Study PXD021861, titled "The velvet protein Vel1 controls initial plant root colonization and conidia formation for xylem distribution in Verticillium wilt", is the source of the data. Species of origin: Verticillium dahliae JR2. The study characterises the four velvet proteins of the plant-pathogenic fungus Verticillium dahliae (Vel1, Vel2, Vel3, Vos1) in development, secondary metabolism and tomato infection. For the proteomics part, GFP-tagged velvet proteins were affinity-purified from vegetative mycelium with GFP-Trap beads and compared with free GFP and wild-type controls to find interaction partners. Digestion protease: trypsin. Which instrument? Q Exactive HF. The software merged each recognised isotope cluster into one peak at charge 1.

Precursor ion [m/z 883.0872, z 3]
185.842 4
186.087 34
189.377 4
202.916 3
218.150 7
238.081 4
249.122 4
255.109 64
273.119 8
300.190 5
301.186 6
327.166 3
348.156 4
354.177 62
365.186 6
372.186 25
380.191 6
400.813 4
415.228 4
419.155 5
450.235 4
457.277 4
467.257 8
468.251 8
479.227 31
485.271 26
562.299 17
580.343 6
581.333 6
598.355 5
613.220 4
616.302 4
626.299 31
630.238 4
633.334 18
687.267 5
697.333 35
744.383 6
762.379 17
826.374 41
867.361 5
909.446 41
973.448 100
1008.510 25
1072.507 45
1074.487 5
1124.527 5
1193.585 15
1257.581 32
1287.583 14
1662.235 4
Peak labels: 186.087: b2 | 218.150: y2 | 255.109: b3-H2O | 273.119: b3 | 300.190: int(SVI) | 301.186: y3-CH4SO | 348.156: y3-NH3 | 354.177: b4-H2O | 365.186: y3 | 372.186: b4 | 415.228: y4-CH4SO | 457.277: a5 | 467.257: b5-H2O | 479.227: y4 | 485.271: b5 | 562.299: y5-CH4SO | 580.343: b6-H2O | 581.333: b6-NH3 | 598.355: b6 | 626.299: y5 | 633.334: y6-CH4SO | 697.333: y6 | 744.383: b7-NH3 | 762.379: y7-CH4SO | 826.374: y7 | 909.446: y8-CH4SO | 973.448: y8 | 1008.510: y9-CH4SO | 1072.507: y9 | 1193.585: y11-CH4SO | 1257.581: y11
Putative IDs:
  NASVILYGDGASNQGQVFEAFNM[+15.9949]AK	99%
Molecular formula: C115H175N31O39S
Theoretical neutral mass: 2646.2384 Da
Precursor mass error: +0.5 ppm
Backbone bonds with an ion: 14 of 24
From protein: Pyruvate dehydrogenase E1 component subunit alpha (BJF96_g4570, A0A2J8CZL4)
Protein positions: 205-229
Measured neutral mass: 2646.240 Da
Order not shown by the fragments: N1-A2, Y7-Q14, G15-Q16, A24-K25